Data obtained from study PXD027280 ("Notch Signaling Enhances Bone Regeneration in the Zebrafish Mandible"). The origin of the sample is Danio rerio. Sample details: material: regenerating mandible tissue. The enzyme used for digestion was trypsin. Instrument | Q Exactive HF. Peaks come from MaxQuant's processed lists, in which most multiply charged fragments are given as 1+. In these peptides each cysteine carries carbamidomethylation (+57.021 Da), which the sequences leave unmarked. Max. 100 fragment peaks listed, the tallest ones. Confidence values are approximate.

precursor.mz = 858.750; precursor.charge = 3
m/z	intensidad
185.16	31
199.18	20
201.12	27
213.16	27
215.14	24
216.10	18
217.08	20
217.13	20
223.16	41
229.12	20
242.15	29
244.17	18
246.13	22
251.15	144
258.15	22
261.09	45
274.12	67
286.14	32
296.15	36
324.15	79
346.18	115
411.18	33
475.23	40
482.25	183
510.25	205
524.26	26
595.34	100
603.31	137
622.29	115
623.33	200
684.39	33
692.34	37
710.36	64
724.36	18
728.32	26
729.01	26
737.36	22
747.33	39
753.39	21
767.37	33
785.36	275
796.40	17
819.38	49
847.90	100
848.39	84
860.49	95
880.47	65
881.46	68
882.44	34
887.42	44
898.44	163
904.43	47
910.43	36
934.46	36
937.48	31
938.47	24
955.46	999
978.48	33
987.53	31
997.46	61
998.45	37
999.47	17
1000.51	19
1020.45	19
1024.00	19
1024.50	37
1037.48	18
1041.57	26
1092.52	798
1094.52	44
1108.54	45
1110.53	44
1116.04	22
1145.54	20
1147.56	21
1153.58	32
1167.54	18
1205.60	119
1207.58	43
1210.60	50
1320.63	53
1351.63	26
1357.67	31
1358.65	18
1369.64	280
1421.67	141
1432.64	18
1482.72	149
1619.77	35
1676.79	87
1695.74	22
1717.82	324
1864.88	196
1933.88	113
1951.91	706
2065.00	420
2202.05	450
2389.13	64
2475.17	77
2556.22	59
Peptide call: VSWHLSGLGSETDIHGLYFEGNR (prob. 99%)
Modifications: none | Calculated mass: 2573.2299 Da | Explained intensity: 78% | Backbone bonds with an ion: 18 of 22 | From protein: ferroxidase (cp, Q7ZU12) | Precursor neutral mass: 2573.228 Da | Residues whose order the peaks leave open: S2-W3, S10-E11, G21-R23
What each peak is:
346.18,y3+
475.23,y4+
622.29,y5+
785.36,y6+
898.44,y7+
955.46,y8+
1092.52,y9+
1205.60,y10+
603.31,y10++
1320.63,y11+
1421.67,y12+
819.38,y14++
847.90,y15++
904.43,y16++
1864.88,y17+
1951.91,y18+
2065.00,y19+
2202.05,y20+
2475.17,y22+
510.25,b4+
623.33,b5+
710.36,b6+
767.37,b7+
880.47,b8+
937.48,b9+
1369.64,b13+
1482.72,b14+
1619.77,b15+
1676.79,b16+
1933.88,y18-H2O+
1024.00,y19-H2O++
1024.50,y19-NH3++
692.34,b6-H2O+
1351.63,b13-H2O+
482.25,a4+
595.34,a5+
201.12,int LS
217.08,int SE
223.16,int HL-CO
229.12,int DI
251.15,int HL
258.15,int LSG
296.15,int WH-CO
324.15,int WH
411.18,int SWH
524.26,int SWHL
881.46,b8+ M+1